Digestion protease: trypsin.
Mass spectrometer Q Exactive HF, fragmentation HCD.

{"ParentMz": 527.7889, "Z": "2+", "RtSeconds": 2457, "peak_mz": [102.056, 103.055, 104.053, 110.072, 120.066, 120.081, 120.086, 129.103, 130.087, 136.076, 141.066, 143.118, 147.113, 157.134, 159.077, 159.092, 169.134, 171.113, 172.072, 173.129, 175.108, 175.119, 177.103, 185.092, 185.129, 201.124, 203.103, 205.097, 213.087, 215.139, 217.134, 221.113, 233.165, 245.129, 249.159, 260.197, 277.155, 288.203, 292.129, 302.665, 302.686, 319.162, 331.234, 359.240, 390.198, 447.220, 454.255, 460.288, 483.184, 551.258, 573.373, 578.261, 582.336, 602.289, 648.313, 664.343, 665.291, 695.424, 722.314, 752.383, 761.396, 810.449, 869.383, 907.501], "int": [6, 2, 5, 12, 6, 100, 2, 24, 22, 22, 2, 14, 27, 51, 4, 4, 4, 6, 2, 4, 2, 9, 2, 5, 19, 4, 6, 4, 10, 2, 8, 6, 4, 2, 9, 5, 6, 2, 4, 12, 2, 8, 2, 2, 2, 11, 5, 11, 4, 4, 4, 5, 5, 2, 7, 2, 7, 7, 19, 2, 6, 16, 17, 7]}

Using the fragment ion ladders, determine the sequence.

The 2+ precursor ion, m/z 527.7889, has neutral mass 1053.563 Da.

Reading from the C-terminal end, the y series starts at water plus a proton (19.018):
y1 147.113: +128.095 = K
y2 260.197: +113.084 = L/I
y3 331.234: +71.037 = A
y5 582.336: +251.102 = a gap that fits H + N (order open)
y6 695.424: +113.088 = L/I
y7 810.449: +115.025 = D
y8 907.501: +97.052 = P
From the final y ion to the full peptide (MH+): 147.07 = F

Combined: FPDL(251.102 Da)ALK. These steps give only the mass of each gap. L stands for leucine or isoleucine, which have the same mass.

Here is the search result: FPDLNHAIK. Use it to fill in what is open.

251.102: NH, 251.102 by calculation
The whole peptide comes to 1053.561 Da, against 1053.563 measured.

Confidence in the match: very high, 99%
Fragment ions:
110.07  immonium H
120.08  immonium F
129.10  y1-H2O
130.09  y1-NH3
147.11  y1
217.13  a2
245.13  b2
260.20  y2
331.23  y3
454.26  y8++
582.34  y5
648.31  int PDLNHA
695.42  y6
810.45  y7
907.50  y8